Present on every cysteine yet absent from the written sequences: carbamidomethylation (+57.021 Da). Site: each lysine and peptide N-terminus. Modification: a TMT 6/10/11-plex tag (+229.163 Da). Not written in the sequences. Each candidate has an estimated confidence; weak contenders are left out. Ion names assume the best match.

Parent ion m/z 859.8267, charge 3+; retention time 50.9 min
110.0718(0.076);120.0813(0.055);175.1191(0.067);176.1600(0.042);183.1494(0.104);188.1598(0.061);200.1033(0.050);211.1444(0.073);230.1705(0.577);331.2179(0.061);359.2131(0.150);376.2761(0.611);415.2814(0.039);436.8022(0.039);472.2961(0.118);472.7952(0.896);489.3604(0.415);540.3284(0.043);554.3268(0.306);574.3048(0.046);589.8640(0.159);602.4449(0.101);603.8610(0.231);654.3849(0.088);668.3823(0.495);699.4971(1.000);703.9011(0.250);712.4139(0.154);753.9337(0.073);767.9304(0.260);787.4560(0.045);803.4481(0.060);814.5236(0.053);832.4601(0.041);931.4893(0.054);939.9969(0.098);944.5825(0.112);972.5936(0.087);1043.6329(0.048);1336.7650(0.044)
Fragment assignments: 376.28 (y1+ +K); 489.36 (y2+ +L); 602.44 (y3+ +L); 699.50 (y4+ +P); 814.52 (y5+ +D); 972.59 (y7+ +GT); 1043.63 (y8+ +A); 359.21 (b1+ +E); 472.30 (b2+ +I); 415.28 (b3++ +K); 944.58 (b4+ +D); 472.80 (b4++); 554.33 (b5++ +Y); 603.86 (b6++ +V); 668.38 (b7++ +E); 703.90 (b8++ +A); 767.93 (b9++ +Q); 803.45 (b10++ +A); 940.00 (b13++ +GTD); 931.49 (b13-NH3++); 331.22 (a1+); 183.15 (internal-PL-CO); 200.10 (internal-AQ); 211.14 (internal-PL); 230.17 (intact tag)
Best match: EIKDYVEAQAGTDPLLK
Confidence in the match: 0.90
PTMs: only the fixed ones; Formula: C108[13C]12H196N23[15N]3O35; Theoretical neutral mass: 2576.4670 Da; Precursor mass error: -3.4 ppm; Backbone bonds with an ion: 15 of 16; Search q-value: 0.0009; From protein: Guanine nucleotide-binding protein G(I)/G(S)/G(O) subunit gamma-T2 (Gngt2, Q61017); Taxon: Mus musculus

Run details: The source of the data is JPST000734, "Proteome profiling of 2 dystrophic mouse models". Taxonomy: Mus musculus. Sample conditions: strain: C57BL/6 background; material: tibialis anterior muscle; health: mixed: healthy and Duchenne muscular dystrophy models; multiplexed genotypes: wild type, mdx, mdx52 (3 mice each); fraction: IEF fraction 32. Protease used: trypsin. The fragmentation method was HCD, and the measurements were made on Q Exactive.